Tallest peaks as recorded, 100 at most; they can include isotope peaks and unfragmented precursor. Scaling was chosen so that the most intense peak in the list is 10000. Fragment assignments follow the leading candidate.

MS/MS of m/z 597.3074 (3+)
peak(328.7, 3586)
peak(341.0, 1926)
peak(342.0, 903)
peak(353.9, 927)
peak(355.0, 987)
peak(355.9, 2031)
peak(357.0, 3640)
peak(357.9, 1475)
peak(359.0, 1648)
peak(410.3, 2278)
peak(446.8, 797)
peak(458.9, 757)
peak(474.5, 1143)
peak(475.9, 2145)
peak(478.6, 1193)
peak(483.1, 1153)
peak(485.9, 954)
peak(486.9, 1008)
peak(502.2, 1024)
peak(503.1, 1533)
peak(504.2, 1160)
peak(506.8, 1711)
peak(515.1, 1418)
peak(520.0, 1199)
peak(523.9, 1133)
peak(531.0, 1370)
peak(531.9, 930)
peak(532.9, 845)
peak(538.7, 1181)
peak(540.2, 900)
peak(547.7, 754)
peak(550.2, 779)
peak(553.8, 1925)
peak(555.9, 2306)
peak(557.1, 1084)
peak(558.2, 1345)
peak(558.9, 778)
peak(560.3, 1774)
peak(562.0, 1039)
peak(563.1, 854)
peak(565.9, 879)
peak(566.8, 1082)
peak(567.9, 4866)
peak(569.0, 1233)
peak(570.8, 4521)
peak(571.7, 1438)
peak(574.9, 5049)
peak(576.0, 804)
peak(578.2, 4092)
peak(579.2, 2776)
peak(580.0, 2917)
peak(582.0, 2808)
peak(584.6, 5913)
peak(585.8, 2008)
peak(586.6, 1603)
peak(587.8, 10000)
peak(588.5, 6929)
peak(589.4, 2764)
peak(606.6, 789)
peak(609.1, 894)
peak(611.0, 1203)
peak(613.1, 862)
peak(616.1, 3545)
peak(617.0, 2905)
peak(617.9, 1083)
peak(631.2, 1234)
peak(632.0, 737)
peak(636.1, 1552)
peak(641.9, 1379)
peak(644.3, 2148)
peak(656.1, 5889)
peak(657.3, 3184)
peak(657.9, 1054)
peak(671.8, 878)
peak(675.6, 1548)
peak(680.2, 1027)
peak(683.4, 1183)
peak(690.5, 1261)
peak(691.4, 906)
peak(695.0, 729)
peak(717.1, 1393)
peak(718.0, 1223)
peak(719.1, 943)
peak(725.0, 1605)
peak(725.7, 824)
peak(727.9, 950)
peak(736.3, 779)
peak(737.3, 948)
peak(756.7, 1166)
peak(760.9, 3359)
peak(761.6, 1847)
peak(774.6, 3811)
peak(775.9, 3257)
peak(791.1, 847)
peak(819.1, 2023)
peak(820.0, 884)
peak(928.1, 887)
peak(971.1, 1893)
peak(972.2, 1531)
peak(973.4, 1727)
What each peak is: 341.0 [y(3) +PPK]; 656.1 [y(6) +PM[Oxidation]A]; 328.7 [y(6) 2+]; 819.1 [y(7) +Y]; 410.3 [y(7) 2+]; 474.5 [y(8) 2+ +E]; 587.8 [y(10) 2+ +PE]; 644.3 [y(11) 2+ +L]; 774.6 [y(13) 2+ +LF]; 355.9 [b(3) +LEL]; 503.1 [b(4) +F]; 567.9 [b(9) 2+]; 616.1 [b(5) or b(10) 2+]; 657.3 [y(6) isotope]; 820.0 [y(7) isotope]
Sequence: LELFLPEEYPM[Oxidation]APPK
Estimated probability: 0.99
Chemical formula: C85H128N16O24S | Matched intensity: 26% | Residues the ladder does not order: L1-E2, P6-E7, P10-A12, P13-K15

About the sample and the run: Enzymatic digestion was performed using trypsin. How were the ions fragmented? By CID. MS2 resolution: low (0.5 m/z tolerance).